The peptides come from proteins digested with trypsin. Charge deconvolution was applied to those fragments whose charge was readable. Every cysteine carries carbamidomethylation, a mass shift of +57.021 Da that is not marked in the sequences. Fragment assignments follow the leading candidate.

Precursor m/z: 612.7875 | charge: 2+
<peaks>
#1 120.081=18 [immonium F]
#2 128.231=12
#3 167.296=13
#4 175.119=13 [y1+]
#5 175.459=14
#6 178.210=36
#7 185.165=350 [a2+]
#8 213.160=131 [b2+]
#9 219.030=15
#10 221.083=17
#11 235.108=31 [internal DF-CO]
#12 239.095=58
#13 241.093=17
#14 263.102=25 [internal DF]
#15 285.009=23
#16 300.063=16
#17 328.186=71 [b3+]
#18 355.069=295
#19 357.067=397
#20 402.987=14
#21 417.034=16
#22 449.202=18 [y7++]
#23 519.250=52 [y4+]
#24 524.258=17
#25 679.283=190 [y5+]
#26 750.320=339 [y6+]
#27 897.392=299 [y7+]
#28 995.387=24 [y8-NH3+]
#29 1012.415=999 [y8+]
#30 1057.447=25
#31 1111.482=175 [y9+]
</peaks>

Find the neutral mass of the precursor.
1223.560 Da; that is (m/z − 1.00728) times 2.

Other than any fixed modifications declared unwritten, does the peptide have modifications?
No, none.

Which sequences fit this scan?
{"IVDFACENTR": "confident"}

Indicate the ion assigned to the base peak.
Assignment for m/z 1012.415: y8+, i.e. the last 8 residues (DFACENTR), charge 1+.

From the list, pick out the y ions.
y1, y4, y5, y6, y7, y8 and y9.

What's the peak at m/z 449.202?
m/z 449.202, ion y7++, the last 7 residues (FACENTR), charge 2+.